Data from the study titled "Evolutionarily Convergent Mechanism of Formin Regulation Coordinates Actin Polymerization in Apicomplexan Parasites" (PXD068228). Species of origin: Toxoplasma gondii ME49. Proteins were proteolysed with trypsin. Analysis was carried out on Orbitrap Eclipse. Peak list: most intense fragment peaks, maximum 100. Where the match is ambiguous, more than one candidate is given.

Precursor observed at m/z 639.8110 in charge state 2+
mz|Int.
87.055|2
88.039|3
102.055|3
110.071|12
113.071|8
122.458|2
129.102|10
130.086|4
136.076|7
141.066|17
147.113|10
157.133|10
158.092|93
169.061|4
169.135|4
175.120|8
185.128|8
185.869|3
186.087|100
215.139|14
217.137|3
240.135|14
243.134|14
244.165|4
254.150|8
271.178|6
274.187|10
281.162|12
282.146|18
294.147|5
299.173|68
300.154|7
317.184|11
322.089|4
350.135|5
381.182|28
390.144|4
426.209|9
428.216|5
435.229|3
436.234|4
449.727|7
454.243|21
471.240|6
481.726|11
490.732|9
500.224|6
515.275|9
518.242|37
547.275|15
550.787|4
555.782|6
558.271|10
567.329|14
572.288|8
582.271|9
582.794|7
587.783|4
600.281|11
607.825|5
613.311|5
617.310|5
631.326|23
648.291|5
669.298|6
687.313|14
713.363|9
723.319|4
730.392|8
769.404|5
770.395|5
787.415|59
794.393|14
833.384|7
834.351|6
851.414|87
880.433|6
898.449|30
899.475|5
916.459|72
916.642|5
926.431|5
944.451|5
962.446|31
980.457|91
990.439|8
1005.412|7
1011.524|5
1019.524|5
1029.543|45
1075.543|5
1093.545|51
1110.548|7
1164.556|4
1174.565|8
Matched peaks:
mz,ion
186.087,b2
158.092,a2
980.457,y8
851.414,y7
916.459,y8-64
299.173,b3
787.415,y7-64
1093.545,y9
1029.543,y9-64
518.242,y4
962.446,y8-18
898.449,b8
381.182,y3
631.326,y5
454.243,y4-64
282.146,b3-17
547.275,y9^2
243.134,internal-LE
567.329,y5-64
215.139,internal-LE-28
794.393,y6
110.071,imm H
281.162,b3-18
481.726,y8-18^2
317.184,y3-64
147.113,y1
157.133,internal-AL-28
129.102,y1-18
515.275,y9-64^2
426.209,y7^2
490.732,y8^2
185.128,internal-AL
730.392,y6-64
582.794,y10^2
136.076,imm Y
449.727,b8^2
271.178,a3
471.240,internal-GYLH
880.433,b8-18
294.147,y2
613.311,y5-18
428.216,b4
1075.543,y9-18
350.135,internal-EGY
130.086,y1-17
169.061,b2-17
102.055,imm E
87.055,a1
Call: NALEGYLHSM[Oxidation]K
How sure: 0.99
Modifications: oxidation on M10
Theoretical neutral mass: 1277.6074 Da
Precursor error: +0.0 ppm
Bonds covered: 10 of 10
Protein: Chaperonin protein BiP (TGME49_311720, A0A125YJG5)
Location: 570-580
Taxon: Toxoplasma gondii
Neutral mass: 1277.607 Da